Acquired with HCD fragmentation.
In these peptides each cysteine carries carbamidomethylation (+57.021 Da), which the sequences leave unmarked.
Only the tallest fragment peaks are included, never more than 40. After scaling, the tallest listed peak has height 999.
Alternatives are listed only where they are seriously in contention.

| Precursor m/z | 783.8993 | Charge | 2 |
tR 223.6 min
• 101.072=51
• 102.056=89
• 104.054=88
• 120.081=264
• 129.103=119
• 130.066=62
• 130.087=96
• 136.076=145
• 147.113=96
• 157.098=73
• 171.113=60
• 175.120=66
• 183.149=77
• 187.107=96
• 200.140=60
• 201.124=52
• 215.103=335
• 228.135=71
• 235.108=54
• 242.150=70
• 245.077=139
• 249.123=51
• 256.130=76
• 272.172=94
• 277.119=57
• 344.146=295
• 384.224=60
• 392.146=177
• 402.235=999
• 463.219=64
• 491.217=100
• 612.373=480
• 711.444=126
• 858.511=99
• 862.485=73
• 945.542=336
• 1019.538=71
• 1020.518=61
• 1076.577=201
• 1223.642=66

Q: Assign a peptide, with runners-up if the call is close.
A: VDEFMSFVPIPGTK
Confidence in the match: almost certain

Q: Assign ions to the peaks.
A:
102.06 → imm. E
104.05 → imm. M
120.08 → imm. F
129.10 → y1-H2O
130.09 → y1-NH3
147.11 → y1
187.11 → a2
215.10 → b2
235.11 → int. SF
245.08 → int. DE
249.12 → int. EF-CO
256.13 → int. PGT
277.12 → int. EF
344.15 → b3
384.22 → y4-H2O
392.15 → int. DEF
402.24 → y4
463.22 → a4
491.22 → b4
612.37 → y6
711.44 → y7
858.51 → y8
945.54 → y9
1076.58 → y10
1223.64 → y11

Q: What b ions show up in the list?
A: b2, b3 and b4.

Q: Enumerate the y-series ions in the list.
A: y1, y4, y6, y7, y8, y9, y10 and y11.